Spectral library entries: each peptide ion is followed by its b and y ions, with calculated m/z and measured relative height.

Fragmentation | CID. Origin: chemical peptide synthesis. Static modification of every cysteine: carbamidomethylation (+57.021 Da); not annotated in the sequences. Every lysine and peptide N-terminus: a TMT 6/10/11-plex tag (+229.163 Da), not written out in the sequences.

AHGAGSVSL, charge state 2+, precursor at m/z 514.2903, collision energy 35
219.1339:8(y2) 283.6660:3(b4^2) 301.2073:2(b1)
312.1768:17(b5^2) 318.2024:2(y3) 355.6928:38(b6^2)
405.2344:37(y4) 438.2662:12(b2) 448.7430:100(b8^2)
462.2558:4(y5) 495.2877:4(b3) 533.2930:1(y6)
566.3248:8(b4) 590.3144:5(y7) 623.3463:5(b5)
710.3783:10(b6) 727.3734:1(y8) 809.4467:15(b7)

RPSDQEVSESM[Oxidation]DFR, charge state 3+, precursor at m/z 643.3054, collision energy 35
322.1874:30(y2) 343.1952:14(b4^2) 471.7458:5(b6^2)
521.2800:3(b7^2) 564.7960:2(b8^2) 622.2666:100(y10^2)
629.3173:5(b9^2) 671.2817:2(y5) 672.8333:2(b10^2)
685.3831:3(b4) 771.8224:45(y13^2) 803.8644:37(b12^2)
877.3987:1(b13^2) 887.3564:3(y7) 986.4247:1(y8)
1243.5260:3(y10)

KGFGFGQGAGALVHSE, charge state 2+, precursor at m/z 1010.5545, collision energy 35
372.1514:12(y3) 471.2198:4(y4) 584.3038:3(y5)
586.7884:3(y12^2) 587.4281:19(b1) 619.3583:5(b8^2)
644.4496:5(b2) 655.3409:11(y6) 683.3876:21(b10^2)
688.8333:1(y14^2) 712.3624:5(y7) 717.3441:3(y15^2)
718.9062:71(b11^2) 775.4482:100(b12^2) 783.3995:6(y8)
791.5180:8(b3) 824.9824:99(b13^2) 840.4210:11(y9)
848.5394:10(b4) 893.5118:85(b14^2) 937.0279:70(b15^2)
968.4796:4(y10) 995.6078:6(b5) 1025.5011:3(y11)
1052.6293:5(b6) 1172.5695:9(y12) 1180.6879:14(b7)
1229.5909:5(y13) 1237.7094:5(b8) 1308.7465:11(b9)
1365.7679:7(b10) 1376.6593:1(y14) 1433.6808:6(y15)
1436.8051:17(b11) 1549.8892:20(b12) 1648.9575:35(b13)

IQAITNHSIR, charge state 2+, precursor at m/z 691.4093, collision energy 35
288.2030:4(y2) 313.6721:1(y5^2) 343.2543:55(b1)
375.2350:8(y3) 471.3128:53(b2) 504.2954:23(b7^2)
512.2939:16(y4) 520.2858:5(y9^2) 542.3500:43(b3)
547.8114:48(b8^2) 604.3535:30(b9^2) 626.3369:21(y5)
655.4340:52(b4) 727.3846:45(y6) 756.4817:20(b5)
840.4686:41(y7) 870.5247:40(b6) 911.5057:63(y8)
1007.5836:18(b7) 1039.5643:100(y9) 1094.6156:11(b8)
1207.6996:37(b9)

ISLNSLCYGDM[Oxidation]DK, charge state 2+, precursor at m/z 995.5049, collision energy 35
343.2543:24(b1) 376.2757:72(y1) 430.2863:9(b2)
491.3027:5(y2) 543.3704:14(b3) 638.3381:31(y3)
657.4133:22(b4) 667.3019:6(y9^2) 724.3234:1(y10^2)
744.4453:18(b5) 753.3651:6(y4) 780.8654:1(y11^2)
810.3865:15(y5) 857.5294:31(b6) 973.4498:19(y6)
1017.5601:23(b7) 1133.4805:23(y7) 1180.6234:20(b8)
1237.6448:7(b9) 1246.5646:8(y8) 1333.5966:15(y9)
1352.6718:100(b10) 1447.6395:17(y10) 1499.7072:3(b11)
1560.7235:6(y11) 1614.7341:47(b12) 1647.7556:20(y12)

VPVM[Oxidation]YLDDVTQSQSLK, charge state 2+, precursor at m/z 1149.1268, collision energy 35
329.2386:22(b1) 376.2757:36(y1) 426.2914:3(b2)
489.3598:12(y2) 525.3598:15(b3) 576.3918:34(y3)
672.3952:11(b4) 675.3591:1(y10^2) 704.4504:21(y4)
731.9012:1(y11^2) 791.4824:62(y5) 835.4586:8(b5)
886.9505:3(y13^2) 919.5410:32(y6) 936.4847:2(y14^2)
948.5426:14(b6) 985.0111:35(y15^2) 1020.5887:94(y7)
1063.5696:49(b7) 1119.6571:100(y8) 1178.5964:45(b8)
1234.6841:98(y9) 1277.6649:21(b9) 1349.7109:46(y10)
1378.7125:8(b10) 1462.7950:28(y11) 1506.7711:11(b11)
1593.8032:6(b12) 1625.8584:23(y12) 1721.8617:9(b13)
1772.8938:8(y13) 1808.8938:6(b14) 1871.9622:1(y14)
1921.9779:9(b15) 1969.0150:79(y15)